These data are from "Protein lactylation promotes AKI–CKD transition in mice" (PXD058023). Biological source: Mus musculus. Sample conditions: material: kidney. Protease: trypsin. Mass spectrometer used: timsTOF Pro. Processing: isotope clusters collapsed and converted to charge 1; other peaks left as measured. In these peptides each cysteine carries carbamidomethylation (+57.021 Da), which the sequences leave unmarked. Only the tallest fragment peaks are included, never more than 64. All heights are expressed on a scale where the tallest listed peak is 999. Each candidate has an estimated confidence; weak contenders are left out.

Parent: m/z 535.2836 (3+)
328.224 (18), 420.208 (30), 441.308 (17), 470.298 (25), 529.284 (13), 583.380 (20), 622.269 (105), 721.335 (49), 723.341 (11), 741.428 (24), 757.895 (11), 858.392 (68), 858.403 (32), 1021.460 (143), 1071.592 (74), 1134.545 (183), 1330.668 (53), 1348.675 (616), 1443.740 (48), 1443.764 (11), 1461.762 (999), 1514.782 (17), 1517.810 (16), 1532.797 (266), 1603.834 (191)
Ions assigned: 328.224 = LK[hydroxyisobutyryl] internal, 420.208 = y4, 441.308 = LK[hydroxyisobutyryl]L internal, 470.298 = b4, 529.284 = p-H2O 3+, 583.380 = b5, 622.269 = y6, 721.335 = y7, 757.895 = y13-H2O 2+, 858.392 = y8, 1021.460 = y9, 1134.545 = y10, 1330.668 = y11-H2O, 1348.675 = y11, 1443.740 = y12-H2O, 1461.762 = y12, 1514.782 = y13-H2O, 1532.797 = y13, 1603.834 = p
Peptide call: AALK[hydroxyisobutyryl]LYHVSDSEGK [probable]
Molecular formula: C71H114N18O24; Theoretical neutral mass: 1602.8253 Da; Taxon: Mus musculus; Residues whose order the peaks leave open: S9-D10, S11-K14